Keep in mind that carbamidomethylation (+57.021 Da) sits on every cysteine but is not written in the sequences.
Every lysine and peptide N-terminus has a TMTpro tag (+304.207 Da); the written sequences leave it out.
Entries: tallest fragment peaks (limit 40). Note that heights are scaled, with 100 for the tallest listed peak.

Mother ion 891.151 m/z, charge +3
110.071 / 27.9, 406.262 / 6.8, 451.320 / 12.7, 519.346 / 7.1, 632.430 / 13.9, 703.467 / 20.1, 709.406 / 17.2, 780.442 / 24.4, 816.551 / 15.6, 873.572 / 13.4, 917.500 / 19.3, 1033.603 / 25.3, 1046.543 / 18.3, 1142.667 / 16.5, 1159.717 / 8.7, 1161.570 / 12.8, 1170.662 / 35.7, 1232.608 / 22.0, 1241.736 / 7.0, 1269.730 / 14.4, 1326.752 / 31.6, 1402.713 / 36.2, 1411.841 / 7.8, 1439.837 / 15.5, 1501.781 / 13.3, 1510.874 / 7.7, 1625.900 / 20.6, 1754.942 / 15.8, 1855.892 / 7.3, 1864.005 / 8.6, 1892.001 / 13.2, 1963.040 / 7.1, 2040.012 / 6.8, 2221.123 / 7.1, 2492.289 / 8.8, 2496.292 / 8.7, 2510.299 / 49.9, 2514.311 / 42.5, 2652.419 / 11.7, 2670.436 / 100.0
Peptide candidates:
1. TLLALGCHVGIADEHAEEK (confidence 99%)
Theoretical neutral mass: 2670.4296 Da
Explained intensity: 70%
Cleavages seen: 17 of 18
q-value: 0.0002
Taxon: Rattus norvegicus
Neutral mass: 2670.431 Da
Ions assigned: y1+ = 451.320; y3+ = 709.406; y4+ = 780.442; y5+ = 917.500; y6+ = 1046.543; y7+ = 1161.570; y8+ = 1232.608; y10+ = 1402.713; y11+ = 1501.781; y14+ = 1855.892; y16+ = 2040.012; b1+ = 406.262; b2+ = 519.346; b3+ = 632.430; b4+ = 703.467; b5+ = 816.551; b6+ = 873.572; b7+ = 1033.603; b8+ = 1170.662; b9+ = 1269.730; b10+ = 1326.752; b11+ = 1439.837; b12+ = 1510.874; b13+ = 1625.900; b14+ = 1754.942; b15+ = 1892.001; b16+ = 1963.040; b18+ = 2221.123; a8+ = 1142.667; a9+ = 1241.736; a11+ = 1411.841; a15+ = 1864.005; imm(H) = 110.071

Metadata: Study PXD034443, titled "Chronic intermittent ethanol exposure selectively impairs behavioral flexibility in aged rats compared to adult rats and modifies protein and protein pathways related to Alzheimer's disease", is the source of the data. Sample: Rattus norvegicus. Recorded for this sample: material: hippocampus; time: aged (70 weeks old at start); tmt mix: ethanol gavage and water gavage rats; fraction: 17. Peptides were generated by digestion with trypsin. Spectra were acquired on Q Exactive HF.